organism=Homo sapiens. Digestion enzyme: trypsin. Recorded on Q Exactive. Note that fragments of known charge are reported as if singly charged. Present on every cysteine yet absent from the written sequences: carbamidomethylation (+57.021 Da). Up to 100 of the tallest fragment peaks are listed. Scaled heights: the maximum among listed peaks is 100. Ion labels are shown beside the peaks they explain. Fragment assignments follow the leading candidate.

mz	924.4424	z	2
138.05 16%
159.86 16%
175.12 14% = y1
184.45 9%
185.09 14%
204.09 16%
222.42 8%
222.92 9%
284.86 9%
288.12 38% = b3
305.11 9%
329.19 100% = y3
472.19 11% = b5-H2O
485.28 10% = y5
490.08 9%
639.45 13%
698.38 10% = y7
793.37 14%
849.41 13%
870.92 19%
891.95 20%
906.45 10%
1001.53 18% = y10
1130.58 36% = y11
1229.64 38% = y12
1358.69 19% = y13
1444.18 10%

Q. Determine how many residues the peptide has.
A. 18 amino acid residues.

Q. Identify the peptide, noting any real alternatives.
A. TADMAEVETTTNVGVPGR (prob. 99%)

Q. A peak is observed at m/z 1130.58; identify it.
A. What appears at m/z 1130.58 is y11, namely the last 11 residues (ETTTNVGVPGR), charge 1+.

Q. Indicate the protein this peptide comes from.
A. Sushi, nidogen and EGF-like domain-containing protein 1 (SNED1, Q8TER0), residues 233 to 250.